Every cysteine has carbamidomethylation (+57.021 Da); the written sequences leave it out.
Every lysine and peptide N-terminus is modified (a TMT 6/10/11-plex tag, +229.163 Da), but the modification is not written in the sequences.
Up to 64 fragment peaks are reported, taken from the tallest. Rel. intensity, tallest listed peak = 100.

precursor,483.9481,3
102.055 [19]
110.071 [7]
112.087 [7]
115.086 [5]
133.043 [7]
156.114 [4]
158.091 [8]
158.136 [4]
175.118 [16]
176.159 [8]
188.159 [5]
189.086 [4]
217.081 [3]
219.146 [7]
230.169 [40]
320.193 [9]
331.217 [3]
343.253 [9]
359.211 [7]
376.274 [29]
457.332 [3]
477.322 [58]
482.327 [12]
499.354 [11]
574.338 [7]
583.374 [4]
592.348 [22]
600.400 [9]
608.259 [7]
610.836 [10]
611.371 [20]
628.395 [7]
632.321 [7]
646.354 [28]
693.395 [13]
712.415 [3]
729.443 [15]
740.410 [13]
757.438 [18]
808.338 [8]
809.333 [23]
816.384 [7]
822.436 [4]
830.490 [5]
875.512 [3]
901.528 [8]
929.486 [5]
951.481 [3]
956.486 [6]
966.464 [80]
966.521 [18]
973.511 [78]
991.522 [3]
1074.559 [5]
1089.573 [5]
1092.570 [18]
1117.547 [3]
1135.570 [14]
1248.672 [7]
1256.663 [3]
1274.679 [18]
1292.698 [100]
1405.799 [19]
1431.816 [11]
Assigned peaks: 376.274 is y1 +K | 477.322 is y2 +T | 592.348 is y3 +D | 693.395 is y4 +T | 822.436 is y5 +E | 951.481 is y6 +E | 343.253 is b1 +I | 499.354 is b2 +R | 628.395 is b3 +E | 757.438 is b4 +E | 973.511 is b6 +TD | 1074.559 is b7 +T | 574.338 is y3-H2O | 1089.573 is y7-H2O | 482.327 is b2-NH3 | 611.371 is b3-NH3 | 740.410 is b4-NH3 | 956.486 is b6-NH3 | 600.400 is a3 | 729.443 is a4 | 102.055 is E immonium | 112.087 is R-NH3 immonium | 230.169 is tag ion
Putative peptide: IREETDTK
Probability: 0.99
PTMs: only the fixed ones; Elemental formula: C56[13C]8H110N14[15N]2O21; Intensity explained: 45%; Species: Nematostella vectensis

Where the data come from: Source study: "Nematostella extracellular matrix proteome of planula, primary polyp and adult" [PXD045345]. The sample material stems from Nematostella vectensis. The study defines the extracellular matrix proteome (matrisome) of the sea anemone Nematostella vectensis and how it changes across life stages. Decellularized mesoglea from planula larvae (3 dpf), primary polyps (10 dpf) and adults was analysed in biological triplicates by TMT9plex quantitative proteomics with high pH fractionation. Cleaved with trypsin. Instrument of acquisition: Q Exactive.